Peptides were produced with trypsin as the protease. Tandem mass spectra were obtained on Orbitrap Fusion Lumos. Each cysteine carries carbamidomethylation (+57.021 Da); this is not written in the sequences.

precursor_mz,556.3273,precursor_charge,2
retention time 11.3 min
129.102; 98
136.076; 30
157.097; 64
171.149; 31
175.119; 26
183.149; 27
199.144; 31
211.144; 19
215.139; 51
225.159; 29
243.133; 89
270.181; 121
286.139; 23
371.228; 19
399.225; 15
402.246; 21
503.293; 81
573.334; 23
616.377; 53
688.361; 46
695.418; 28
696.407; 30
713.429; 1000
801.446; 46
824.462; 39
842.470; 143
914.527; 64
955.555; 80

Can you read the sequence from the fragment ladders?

Neutral mass 1110.640 Da (precursor m/z 556.3273, 2+).

With water plus a proton (19.018) as the starting point, the y ladder from the C-terminus reads:
y1 175.119: +156.101 = R
y3 402.246: +227.127 = possibly A + R, or L/I + N, or Q + V (order not shown)
y4 503.293: +101.047 = T
y5 616.377: +113.084 = L/I
y6 713.429: +97.052 = P
y7 842.470: +129.041 = E
y8 955.555: +113.085 = L/I
Step from the final y ion to the whole peptide (MH+): 156.09 = possibly R, or G + V (order not shown)

b series, read from the N-terminus, beginning at a proton (1.007):
b 157.097: +156.090 = possibly R, or G + V (order not shown)
b 270.181: +113.084 = L/I
b 399.225: +129.044 = E

Partial sequence: (156.090 Da)LEPLT(227.127 Da)R. Any L could be I.

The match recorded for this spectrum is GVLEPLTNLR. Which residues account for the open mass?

GV accounts for the 156.090 gap (calc. 156.090).
NL accounts for the 227.127 gap (calc. 227.127).
Calculated mass 1110.640 Da; observed 1110.640 Da.

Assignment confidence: 99%
Interpreted peaks:
ion	m/z
a2	129.102
b2	157.097
y1	175.119
int. PL-CO	183.149
int. PL	211.144
int. LT	215.139
int. LE	243.133
b3	270.181
a4	371.228
b4	399.225
y3	402.246
y4	503.293
y5	616.377
y6-H2O	695.418
y6-NH3	696.407
y6	713.429
y7	842.470
y8	955.555